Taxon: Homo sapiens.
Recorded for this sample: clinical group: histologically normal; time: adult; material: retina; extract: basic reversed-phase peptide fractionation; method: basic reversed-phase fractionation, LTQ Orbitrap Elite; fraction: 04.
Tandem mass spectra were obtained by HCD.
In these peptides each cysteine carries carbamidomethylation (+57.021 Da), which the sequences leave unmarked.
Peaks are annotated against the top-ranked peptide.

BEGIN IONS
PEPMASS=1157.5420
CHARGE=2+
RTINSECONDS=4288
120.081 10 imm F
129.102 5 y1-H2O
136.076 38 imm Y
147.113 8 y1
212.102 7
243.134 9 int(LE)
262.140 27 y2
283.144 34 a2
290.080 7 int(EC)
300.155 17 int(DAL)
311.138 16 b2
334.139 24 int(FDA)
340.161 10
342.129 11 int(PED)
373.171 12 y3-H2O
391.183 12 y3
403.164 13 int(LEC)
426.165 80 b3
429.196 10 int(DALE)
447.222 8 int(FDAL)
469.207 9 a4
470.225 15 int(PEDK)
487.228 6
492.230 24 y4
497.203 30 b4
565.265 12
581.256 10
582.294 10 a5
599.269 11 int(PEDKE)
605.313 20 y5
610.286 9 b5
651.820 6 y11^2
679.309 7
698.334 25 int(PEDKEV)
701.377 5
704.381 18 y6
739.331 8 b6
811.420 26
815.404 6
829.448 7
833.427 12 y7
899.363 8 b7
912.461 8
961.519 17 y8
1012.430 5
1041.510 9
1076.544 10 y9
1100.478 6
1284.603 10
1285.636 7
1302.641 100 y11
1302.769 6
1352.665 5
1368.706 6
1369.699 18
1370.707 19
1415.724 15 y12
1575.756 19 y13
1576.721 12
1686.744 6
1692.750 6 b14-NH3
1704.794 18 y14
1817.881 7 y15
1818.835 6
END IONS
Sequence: YFDALECLPEDKEVLTEDK, secure
Mods: only the fixed ones | Calculated monoisotopic mass: 2313.0722 Da | Matched intensity: 77% | Cleavages seen: 16 of 18 | Precursor neutral mass: 2313.069 Da | Residues the ladder does not order: Y1-F2, P9-E10